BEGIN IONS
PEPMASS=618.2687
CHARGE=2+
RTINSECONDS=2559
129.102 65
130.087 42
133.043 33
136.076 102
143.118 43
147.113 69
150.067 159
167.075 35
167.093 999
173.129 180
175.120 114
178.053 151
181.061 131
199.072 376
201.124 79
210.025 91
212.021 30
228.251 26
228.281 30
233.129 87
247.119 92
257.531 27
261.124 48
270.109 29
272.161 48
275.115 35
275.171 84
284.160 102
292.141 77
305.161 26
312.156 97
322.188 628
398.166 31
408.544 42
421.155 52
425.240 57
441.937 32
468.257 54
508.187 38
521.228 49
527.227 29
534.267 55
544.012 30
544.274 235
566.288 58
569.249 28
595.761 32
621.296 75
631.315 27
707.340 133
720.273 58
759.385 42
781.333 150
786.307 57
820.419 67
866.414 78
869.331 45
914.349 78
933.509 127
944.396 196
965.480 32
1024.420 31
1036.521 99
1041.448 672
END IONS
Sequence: (cam)-HPYC(cam)SPDFR
ID confidence: 45%
Alternatives: H(cam)PYC(cam)SPDFR 45%
Observed mass: 1234.523 Da
Identified fragments, assuming the first: {"133.04": "Imm-C(cam)", "136.08": "Imm-Y", "167.09": "a1", "175.12": "y1", "233.13": "internal-PY-CO", "261.12": "internal-PY", "292.14": "b2", "305.16": "y2-NH3", "322.19": "y2", "421.16": "internal-PYC(cam)", "508.19": "internal-PYC(cam)S", "521.23": "y8^2", "534.27": "y4", "621.30": "y5", "781.33": "y6", "914.35": "b7", "944.40": "y7", "1024.42": "y8-NH3", "1041.45": "y8"}

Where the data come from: Sample from Temnothorax nylanderi. The proteins had been digested by trypsin. Tandem mass spectra were obtained on Q Exactive HF by means of HCD fragmentation.